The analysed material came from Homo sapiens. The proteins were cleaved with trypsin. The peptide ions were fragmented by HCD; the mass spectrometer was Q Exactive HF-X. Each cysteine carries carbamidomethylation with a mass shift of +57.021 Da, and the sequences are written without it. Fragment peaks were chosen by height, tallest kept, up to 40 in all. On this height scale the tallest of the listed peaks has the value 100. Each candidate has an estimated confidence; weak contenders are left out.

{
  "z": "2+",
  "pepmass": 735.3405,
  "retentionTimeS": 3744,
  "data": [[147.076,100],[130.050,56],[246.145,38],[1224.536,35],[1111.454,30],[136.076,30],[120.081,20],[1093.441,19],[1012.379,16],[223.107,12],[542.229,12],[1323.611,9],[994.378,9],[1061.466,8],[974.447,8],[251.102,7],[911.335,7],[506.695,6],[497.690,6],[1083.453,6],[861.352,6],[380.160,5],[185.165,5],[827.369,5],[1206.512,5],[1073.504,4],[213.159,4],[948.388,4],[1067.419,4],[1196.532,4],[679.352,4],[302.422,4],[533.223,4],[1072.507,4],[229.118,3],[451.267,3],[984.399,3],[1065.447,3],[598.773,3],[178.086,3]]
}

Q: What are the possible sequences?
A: YSFCTDHTVLVQ
Probability correct: 99%
Other candidates: none found

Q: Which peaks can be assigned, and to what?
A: 147.076: y1 | 246.145: y2 | 1072.507: y9 | 251.102: b2 | 911.335: b7 | 1012.379: b8 | 506.695: b8++ | 1111.454: b9 | 1224.536: b10 | 1323.611: b11 | 130.050: y1-NH3 | 229.118: y2-NH3 | 380.160: b3-H2O | 994.378: b8-H2O | 497.690: b8-H2O++ | 1093.441: b9-H2O | 223.107: a2 | 1083.453: a9 | 1196.532: a10 | 185.165: internal VL-CO | 213.159: internal VL | 451.267: internal HTVL | 120.081: imm(F) | 136.076: imm(Y) | 1073.504: y9 isotope

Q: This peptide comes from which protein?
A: Fibronectin (FN1, P02751), residues 398 to 409.

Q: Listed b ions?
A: b2, b7, b8, b9, b10 and b11.